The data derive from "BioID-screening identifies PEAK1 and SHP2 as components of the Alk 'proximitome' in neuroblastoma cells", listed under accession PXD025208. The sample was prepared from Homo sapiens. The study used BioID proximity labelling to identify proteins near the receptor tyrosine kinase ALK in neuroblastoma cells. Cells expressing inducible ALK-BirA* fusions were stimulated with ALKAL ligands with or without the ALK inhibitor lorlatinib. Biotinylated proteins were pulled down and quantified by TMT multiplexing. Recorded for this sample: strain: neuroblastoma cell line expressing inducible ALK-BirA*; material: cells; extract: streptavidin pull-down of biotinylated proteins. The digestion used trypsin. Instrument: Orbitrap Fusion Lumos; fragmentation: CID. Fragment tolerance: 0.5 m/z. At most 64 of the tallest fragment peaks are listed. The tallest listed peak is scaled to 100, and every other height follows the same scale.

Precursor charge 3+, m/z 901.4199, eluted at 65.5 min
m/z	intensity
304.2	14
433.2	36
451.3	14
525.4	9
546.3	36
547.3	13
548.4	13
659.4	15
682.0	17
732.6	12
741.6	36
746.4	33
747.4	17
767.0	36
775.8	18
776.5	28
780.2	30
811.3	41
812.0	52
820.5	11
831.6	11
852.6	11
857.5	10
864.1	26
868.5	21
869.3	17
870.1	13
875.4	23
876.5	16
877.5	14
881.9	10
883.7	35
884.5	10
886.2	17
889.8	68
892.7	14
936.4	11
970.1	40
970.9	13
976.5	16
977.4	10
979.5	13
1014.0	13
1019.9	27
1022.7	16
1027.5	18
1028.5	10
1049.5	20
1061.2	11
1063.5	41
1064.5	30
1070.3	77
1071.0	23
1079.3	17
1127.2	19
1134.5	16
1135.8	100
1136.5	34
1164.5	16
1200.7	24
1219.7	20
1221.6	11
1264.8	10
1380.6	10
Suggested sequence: [+304.2071]-GSDEENLDSETSASTESLLEER (0.99)
Mods: a TMTpro tag on the N-terminus | Chemical formula: C102[13C]7H177N27[15N]2O50 | Precursor error: +0.2 ppm | Share of listed intensity explained: 57% | Species: Homo sapiens | Observed mass: 2701.238 Da | Stretches of unproven order: G1-D3, E4-N6, S9-E10
Assignments: y2 +ER = 304.2, y3 +E = 433.2, y4 +L = 546.3, y5 +L = 659.4, y6 +S = 746.4, y7 +E = 875.4, y8 +T = 976.5, y9 +S = 1063.5, y10 +A = 1134.5, y11 +S = 1221.6, y16(2+) = 883.7, y19(2+) +EEN = 1070.3, b6 = 936.4, b7 +L = 1049.5, b8 +D = 1164.5, b10 +SE = 1380.6, b11(2+) +T = 741.6, b13(2+) +SA = 820.5, b14(2+) +S = 864.1, b17(2+) +TES = 1022.7, b18(2+) +L = 1079.3, b19(2+) +L = 1135.8, b21(2+) +EE = 1264.8, y7-H2O = 857.5, b13-H2O(2+) = 811.3, b16-H2O(2+) = 970.1, a8 = 1136.5, y4+i = 547.3, y6+i = 747.4, y7+i = 876.5, y8+i = 977.4, y9+i = 1064.5